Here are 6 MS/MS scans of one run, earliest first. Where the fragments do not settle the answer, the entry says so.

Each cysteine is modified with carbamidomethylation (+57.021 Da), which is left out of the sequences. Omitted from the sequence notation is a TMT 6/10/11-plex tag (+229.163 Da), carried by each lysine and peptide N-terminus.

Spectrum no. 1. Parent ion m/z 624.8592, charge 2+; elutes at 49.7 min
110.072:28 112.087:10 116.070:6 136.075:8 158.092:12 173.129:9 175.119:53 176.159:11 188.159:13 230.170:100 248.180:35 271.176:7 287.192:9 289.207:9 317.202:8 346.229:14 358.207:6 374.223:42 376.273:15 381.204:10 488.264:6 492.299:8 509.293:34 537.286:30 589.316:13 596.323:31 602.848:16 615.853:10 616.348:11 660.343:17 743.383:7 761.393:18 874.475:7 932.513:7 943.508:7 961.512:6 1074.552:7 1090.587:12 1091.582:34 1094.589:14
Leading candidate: SGGASATGPRR as its M+3 isotope
Estimated confidence: 90%
Competing matches: none
From protein: Ubiquitin carboxyl-terminal hydrolase 19 (USP19, F1MUD4)
Order taken from the database: G3-S5, G8-R10
Peak assignments:
m/z 112.087: imm. R-NH3
m/z 158.092: y(1)-NH3
m/z 175.119: y(1)
m/z 230.170: intact tag
m/z 289.207: a(1)
m/z 317.202: b(1)
m/z 346.229: a(2)
m/z 374.223: b(2)
m/z 589.316: b(5)
m/z 660.343: b(6)
m/z 743.383: b(7)-H2O
m/z 761.393: b(7)

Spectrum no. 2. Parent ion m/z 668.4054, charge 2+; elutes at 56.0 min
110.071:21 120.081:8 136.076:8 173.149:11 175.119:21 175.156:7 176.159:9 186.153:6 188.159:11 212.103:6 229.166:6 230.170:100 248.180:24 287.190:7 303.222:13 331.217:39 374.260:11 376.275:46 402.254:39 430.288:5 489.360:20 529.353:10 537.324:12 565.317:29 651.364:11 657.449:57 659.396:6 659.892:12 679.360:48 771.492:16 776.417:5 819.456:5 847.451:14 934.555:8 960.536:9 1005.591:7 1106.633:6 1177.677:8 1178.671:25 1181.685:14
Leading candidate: TAYNPALK
Estimated confidence: 99%
Competing matches: none
Error: -0.1 ppm
Order taken from the database: none
Peak assignments:
m/z 136.076: imm. Y
m/z 212.103: internal NP
m/z 230.170: intact tag
m/z 303.222: a(1)
m/z 331.217: b(1)
m/z 374.260: a(2)
m/z 376.275: y(1)
m/z 402.254: b(2)
m/z 489.360: y(2)
m/z 537.324: a(3)
m/z 565.317: b(3)
m/z 651.364: a(4)
m/z 657.449: y(4)
m/z 659.396: p-H2O²⁺
m/z 659.892: p-NH3²⁺
m/z 679.360: b(4)
m/z 771.492: y(5)
m/z 776.417: b(5)
m/z 819.456: a(6)
m/z 847.451: b(6)
m/z 934.555: y(6)
m/z 960.536: b(7)
m/z 1005.591: y(7)

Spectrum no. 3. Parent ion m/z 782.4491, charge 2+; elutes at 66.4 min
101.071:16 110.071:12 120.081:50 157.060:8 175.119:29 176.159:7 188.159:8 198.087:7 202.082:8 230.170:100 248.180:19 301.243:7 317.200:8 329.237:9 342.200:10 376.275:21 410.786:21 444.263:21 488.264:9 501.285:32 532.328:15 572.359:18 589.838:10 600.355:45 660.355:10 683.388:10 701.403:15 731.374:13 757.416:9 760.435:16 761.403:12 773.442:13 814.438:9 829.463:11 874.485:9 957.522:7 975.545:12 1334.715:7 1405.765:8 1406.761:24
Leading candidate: no peptide assigned

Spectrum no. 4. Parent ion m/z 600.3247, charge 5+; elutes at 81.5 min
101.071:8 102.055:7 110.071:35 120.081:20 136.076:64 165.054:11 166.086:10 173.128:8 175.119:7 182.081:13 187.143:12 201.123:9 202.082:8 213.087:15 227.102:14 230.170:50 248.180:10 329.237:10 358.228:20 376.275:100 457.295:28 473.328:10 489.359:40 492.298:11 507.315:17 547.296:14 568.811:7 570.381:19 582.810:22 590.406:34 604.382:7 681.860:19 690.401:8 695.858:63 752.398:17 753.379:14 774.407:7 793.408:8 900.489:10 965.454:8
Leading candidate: QVLSNENTQLNSNN(+0.98)GYLSTVTIK as its M+1 isotope
Estimated confidence: 50%
Competing matches: QVLSNENTQLN(+0.98)SNNGYLSTVTIK as its M+1 isotope (prob. 10%); QVLSNENTQLNSN(+0.98)NGYLSTVTIK as its M+1 isotope (prob. 10%); QVLSNEN(+0.98)TQLNSNNGYLSTVTIK as its M+1 isotope (prob. 10%); another sequence or form (prob. 20%)
Peak assignments, taking the likeliest candidate:
m/z 101.071: imm. Q
m/z 102.055: imm. E
m/z 136.076: imm. Y
m/z 230.170: intact tag
m/z 358.228: b(1)
m/z 376.275: y(1)
m/z 457.295: b(2)
m/z 489.359: y(2)
m/z 570.381: b(3)
m/z 590.406: y(3)
m/z 900.489: b(6)

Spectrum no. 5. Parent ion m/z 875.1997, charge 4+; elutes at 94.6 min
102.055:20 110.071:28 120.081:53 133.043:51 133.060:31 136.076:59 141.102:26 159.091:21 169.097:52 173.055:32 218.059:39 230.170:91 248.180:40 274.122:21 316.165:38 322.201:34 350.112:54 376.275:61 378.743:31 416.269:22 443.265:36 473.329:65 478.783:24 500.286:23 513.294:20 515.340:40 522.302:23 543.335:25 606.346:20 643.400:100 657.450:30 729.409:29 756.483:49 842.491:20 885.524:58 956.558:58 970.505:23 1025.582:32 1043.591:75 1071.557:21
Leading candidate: VSVQLEASPAFLAVPEKEQETYCICGN
Estimated confidence: 90%
Competing matches: none
Error: +2.1 ppm
From protein: Alpha-2-macroglobulin (A2M, Q7SIH1)
Order taken from the database: V1-S2, P9-I24, C25-G26
Peak assignments:
m/z 102.055: imm. E
m/z 120.081: imm. F
m/z 133.043: imm. C(cam)
m/z 133.060: y(1)
m/z 136.076: imm. Y
m/z 141.102: internal PA-CO
m/z 169.097: internal PA
m/z 173.055: y(2)-NH3
m/z 218.059: internal CG
m/z 230.170: intact tag
m/z 274.122: internal CI
m/z 316.165: internal PAF
m/z 350.112: y(3)
m/z 416.269: b(2)
m/z 500.286: internal PAFLA
m/z 515.340: b(3)
m/z 643.400: b(4)
m/z 756.483: b(5)
m/z 885.524: b(6)
m/z 956.558: b(7)
m/z 970.505: internal PEKEQE
m/z 1025.582: b(8)-H2O
m/z 1043.591: b(8)

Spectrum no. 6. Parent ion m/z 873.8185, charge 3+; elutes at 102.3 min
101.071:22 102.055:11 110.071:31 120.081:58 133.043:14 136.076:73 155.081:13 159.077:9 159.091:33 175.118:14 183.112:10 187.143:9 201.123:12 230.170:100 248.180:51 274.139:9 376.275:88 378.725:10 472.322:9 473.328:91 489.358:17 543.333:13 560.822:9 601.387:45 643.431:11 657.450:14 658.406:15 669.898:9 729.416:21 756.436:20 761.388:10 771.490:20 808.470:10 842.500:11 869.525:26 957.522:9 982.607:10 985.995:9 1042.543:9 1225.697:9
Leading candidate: LANEVLLENICAM(+15.99)EGLPQK as its M+3 isotope
Estimated confidence: 80%
Competing matches: another sequence or form (prob. 20%)
Peak assignments:
m/z 101.071: imm. Q
m/z 102.055: imm. E
m/z 133.043: imm. C(cam)
m/z 230.170: intact tag
m/z 376.275: y(1)
m/z 601.387: y(3)
m/z 756.436: b(5)
m/z 771.490: y(5)
m/z 869.525: b(6)
m/z 982.607: b(7)
m/z 1225.697: b(9)

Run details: Organism of origin: Bos taurus. The study asks how the plasma proteome of dairy cows changes during the transition from late pregnancy to early lactation, and whether it differs between over-conditioned (high body condition score) and normal cows. Plasma from 5 cows per group at days -49, +7 and +21 relative to calving was measured by TMT 10plex quantitative proteomics, with a pooled internal standard in each plex. Sample conditions: strain: Holstein; material: blood plasma. The digestion used trypsin. Instrument for these spectra: Q Exactive Plus.